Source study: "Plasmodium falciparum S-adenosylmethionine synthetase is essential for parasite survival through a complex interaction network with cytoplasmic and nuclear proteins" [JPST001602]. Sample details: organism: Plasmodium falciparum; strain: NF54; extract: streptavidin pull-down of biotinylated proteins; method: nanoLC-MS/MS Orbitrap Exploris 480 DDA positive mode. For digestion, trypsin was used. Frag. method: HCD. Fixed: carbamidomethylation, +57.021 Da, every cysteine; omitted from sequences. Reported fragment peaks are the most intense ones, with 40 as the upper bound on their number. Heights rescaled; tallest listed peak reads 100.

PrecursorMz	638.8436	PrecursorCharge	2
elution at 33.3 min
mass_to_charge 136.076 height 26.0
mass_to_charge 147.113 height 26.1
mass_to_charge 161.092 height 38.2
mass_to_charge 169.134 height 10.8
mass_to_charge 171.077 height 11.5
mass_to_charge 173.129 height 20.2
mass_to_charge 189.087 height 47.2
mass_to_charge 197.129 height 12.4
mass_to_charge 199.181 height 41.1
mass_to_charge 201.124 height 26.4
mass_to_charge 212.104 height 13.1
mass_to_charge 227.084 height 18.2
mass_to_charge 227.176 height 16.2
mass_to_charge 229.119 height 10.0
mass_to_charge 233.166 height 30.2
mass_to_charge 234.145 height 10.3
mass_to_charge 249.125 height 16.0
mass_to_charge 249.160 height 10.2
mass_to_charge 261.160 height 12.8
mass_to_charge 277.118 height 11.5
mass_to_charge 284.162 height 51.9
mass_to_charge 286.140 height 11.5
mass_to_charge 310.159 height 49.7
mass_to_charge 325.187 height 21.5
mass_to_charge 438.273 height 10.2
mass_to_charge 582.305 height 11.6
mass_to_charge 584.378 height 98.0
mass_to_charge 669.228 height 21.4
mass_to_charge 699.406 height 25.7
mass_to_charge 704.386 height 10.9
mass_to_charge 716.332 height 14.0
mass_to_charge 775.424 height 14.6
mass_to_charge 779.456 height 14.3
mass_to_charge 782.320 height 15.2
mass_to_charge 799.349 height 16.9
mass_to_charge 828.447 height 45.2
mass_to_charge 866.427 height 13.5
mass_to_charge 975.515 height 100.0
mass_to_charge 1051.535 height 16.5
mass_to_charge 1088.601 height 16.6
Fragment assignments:
147.11: y1
584.38: y5
699.41: y6
828.45: y7
975.52: y8
1088.60: y9
189.09: b2
171.08: b2-H2O
284.16: b3-H2O
161.09: a2
173.13: internal SI-CO
199.18: internal LL-CO
201.12: internal SI
212.10: internal PN
227.18: internal LL
233.17: internal IF-CO
249.13: internal FE-CO
261.16: internal IF
277.12: internal FE
325.19: internal PNL
438.27: internal PNLL
Sequences that fit:
* TSIFEDPNLLK, probability 0.99
Mods: none; Calculated mass: 1275.6711 Da; Mass error: +1.2 ppm; Bonds covered: 6 of 10; Observed mass: 1275.673 Da